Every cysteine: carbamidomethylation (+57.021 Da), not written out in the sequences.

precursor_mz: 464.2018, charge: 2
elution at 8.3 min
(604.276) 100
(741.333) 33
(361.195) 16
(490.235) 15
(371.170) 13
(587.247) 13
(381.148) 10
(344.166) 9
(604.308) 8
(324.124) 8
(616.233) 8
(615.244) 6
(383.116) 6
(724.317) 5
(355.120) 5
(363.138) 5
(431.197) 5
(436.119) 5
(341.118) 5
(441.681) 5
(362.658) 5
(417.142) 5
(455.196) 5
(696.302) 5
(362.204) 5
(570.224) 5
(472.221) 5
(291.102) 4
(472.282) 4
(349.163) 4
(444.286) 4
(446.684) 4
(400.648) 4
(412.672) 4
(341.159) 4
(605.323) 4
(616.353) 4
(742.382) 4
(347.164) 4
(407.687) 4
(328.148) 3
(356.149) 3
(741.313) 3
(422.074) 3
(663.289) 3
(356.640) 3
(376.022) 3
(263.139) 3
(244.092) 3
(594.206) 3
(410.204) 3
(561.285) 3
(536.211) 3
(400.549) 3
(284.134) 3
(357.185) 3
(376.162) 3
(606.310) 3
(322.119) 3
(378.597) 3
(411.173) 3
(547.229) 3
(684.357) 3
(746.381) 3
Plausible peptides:
1) DAHNEWR (prob. 0.90)
PTMs: none
Formula: C39H54N14O13
Calculated mass: 926.3995 Da
Mass error: -11.2 ppm
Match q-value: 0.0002
Termini: one end was not made by the enzyme
Stretches of unproven order: D1-A2, W6-R7
Ions assigned:
| m/z | ion |
|---|---|
| 361.20 | y2+ |
| 490.24 | y3+ |
| 604.28 | y4+ |
| 741.33 | y5+ |
| 371.17 | y5++ |
| 324.12 | b3+ |
| 344.17 | y2-NH3+ |
| 472.22 | y3-H2O+ |
| 587.25 | y4-NH3+ |
| 362.66 | y5-NH3++ |
| 455.20 | parent-H2O++ |
| 244.09 | NE internal |
| 363.14 | HNE-H2O internal |
| 381.15 | HNE internal |

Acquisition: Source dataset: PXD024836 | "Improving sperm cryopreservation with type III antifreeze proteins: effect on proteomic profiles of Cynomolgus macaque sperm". Sample conditions: organism: Macaca fascicularis; material: sperm. Proteolysis was carried out with trypsin. Instrument: timsTOF Pro.